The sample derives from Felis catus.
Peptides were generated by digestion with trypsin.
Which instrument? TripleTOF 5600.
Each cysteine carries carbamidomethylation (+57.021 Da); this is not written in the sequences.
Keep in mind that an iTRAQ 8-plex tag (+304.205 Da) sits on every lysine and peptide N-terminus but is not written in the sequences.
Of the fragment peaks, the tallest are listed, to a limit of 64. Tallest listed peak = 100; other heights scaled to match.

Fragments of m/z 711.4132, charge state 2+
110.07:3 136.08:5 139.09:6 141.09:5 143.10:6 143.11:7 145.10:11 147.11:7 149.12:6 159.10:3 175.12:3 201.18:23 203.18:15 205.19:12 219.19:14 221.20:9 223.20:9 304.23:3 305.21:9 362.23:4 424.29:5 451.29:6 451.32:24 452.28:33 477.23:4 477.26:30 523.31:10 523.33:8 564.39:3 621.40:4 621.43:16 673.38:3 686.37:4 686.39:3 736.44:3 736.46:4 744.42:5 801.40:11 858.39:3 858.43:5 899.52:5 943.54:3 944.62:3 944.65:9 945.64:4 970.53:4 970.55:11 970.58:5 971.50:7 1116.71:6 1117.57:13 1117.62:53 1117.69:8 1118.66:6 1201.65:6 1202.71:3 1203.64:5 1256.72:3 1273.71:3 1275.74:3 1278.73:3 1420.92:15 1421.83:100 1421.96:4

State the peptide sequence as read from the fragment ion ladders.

For the precursor at m/z 711.4132 in charge state 2+, the neutral mass is 1420.812 Da.

Take water plus a proton (19.018) as the start and read the y series from the C-terminus:
y1 451.32: +432.30 = K(+304.21)
y3 621.43: +170.11 = a mass that would fit A + V, or G + L/I
y4 736.46: +115.03 = D
y5 899.52: +163.06 = Y
y6 970.55: +71.03 = A
Taking the last y ion from MH+ leaves 451.27 = F with the terminal +304.21

b series, N-terminal residue first, counted from a proton (1.007):
b1 452.28: +451.27 = F with the terminal +304.21
b2 523.33: +71.05 = A
b4 801.40: +278.07 = a mass that would fit M + M(+15.99)
b5 858.43: +57.03 = G
b6 971.50: +113.07 = L/I
MH+ minus water minus the last b ion: 432.31 = K(+304.21)

The peptide matched here is FAYDGLK; its mass is calculated as 1420.818 Da. The ladders do not distinguish L from I.

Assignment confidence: almost certain, 99%
Ions assigned:
136.08  imm Y
305.21  intact tag
424.29  a1
451.32  y1
452.28  b1
477.26  y6-NH3^2
523.33  b2
621.43  y3
686.37  b3
736.46  y4
801.40  b4
858.43  b5
899.52  y5
970.55  y6
971.50  b6